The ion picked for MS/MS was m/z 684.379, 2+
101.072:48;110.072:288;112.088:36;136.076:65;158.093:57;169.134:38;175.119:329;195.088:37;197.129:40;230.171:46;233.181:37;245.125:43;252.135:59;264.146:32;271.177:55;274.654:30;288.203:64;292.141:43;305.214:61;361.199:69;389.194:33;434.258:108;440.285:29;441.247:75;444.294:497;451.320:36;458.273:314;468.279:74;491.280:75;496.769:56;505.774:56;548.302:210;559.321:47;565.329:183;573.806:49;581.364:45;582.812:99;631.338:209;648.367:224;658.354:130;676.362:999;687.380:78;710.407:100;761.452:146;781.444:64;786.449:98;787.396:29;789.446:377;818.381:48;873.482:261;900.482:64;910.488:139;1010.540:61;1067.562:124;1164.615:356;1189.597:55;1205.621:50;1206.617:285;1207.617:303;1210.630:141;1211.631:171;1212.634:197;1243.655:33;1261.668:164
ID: (tmtpro)-YLEAEPVSR, very strong, 99%
Molecular formula: C55[13C]7H99N13[15N]2O19
Bond coverage: 6 of 8
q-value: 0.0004
Taxon: Mus musculus
Residues the ladder does not order: P6-S8
Assigned peaks:
immonium R-17: 112.088
immonium Y: 136.076
y1-17: 158.093
y1: 175.119
y2-17: 245.125
whole tag: 305.214
a1: 440.285
y4-17: 441.247
y4: 458.273
b1: 468.279
b2: 581.364
y6: 658.354
b3: 710.407
b4: 781.444
y7: 787.396
y8: 900.482
b5: 910.488
Another precursor seems to contribute: (tmtpro)-EGGQLPPGHSVQDGVLR, charge 3, m/z 684.04; its peaks: y2 288.203, y4 444.294, b2 491.280, b3 548.302, y5 559.321, b4 676.362, y6 687.380, y7 786.449, b5 789.446, y8 873.482, y9 1010.540, y10 1067.562, y11 1164.615, y12 1261.668

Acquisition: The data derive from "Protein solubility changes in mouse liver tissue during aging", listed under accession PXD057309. The sample was taken from Mus musculus. Recorded for this sample: run type: fraction series; material: liver; fraction: 22. Digestion enzyme: trypsin. Instrument: Orbitrap Exploris 480, HCD.